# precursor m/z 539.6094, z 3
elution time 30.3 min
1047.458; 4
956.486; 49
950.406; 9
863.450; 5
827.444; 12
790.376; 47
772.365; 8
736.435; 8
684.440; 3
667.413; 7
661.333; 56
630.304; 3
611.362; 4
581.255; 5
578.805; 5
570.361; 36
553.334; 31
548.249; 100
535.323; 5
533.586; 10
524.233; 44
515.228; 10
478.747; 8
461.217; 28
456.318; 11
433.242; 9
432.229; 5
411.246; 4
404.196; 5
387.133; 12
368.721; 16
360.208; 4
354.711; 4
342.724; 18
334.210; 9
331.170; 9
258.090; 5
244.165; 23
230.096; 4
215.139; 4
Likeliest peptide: KLTINPC[Carbamidomethyl]EISGC[Carbamidomethyl]PK
Confidence: 99%
PTMs: carbamidomethylation on C7 and carbamidomethylation on C12
Molecular formula: C68H117N19O22S2
Intensity explained: 85%
Cleavages seen: 9 of 13
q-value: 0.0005
Source protein: Proteasome activator complex subunit 4 (PSME4, Q14997)
Position in protein: 1221-1234
Precursor neutral mass: 1615.806 Da
Residues the ladder does not order: K1-I4, P13-K14
Peak annotations:
215.14 → internal LT
230.10 → internal PC[Carbamidomethyl]-CO
244.17 → y2
258.09 → internal PC[Carbamidomethyl]
331.17 → y6^2+
334.21 → b6^2+
387.13 → internal PC[Carbamidomethyl]E
404.20 → y3
456.32 → b4
461.22 → y4
478.75 → b8^2+
515.23 → y9-H2O^2+
524.23 → y9^2+
548.25 → y5
553.33 → b5-NH3
570.36 → b5
578.81 → b10^2+
581.26 → y10^2+
661.33 → y6
667.41 → b6
772.37 → y7-H2O
790.38 → y7
827.44 → b7
950.41 → y8
956.49 → b8
1047.46 → y9

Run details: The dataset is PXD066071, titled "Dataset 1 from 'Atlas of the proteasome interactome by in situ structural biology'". The sample was taken from Homo sapiens. Sample conditions: treatment: in situ SDA crosslinking with UV; fraction: SEC fraction 10. The proteins were cleaved with trypsin. MS used: Orbitrap Eclipse.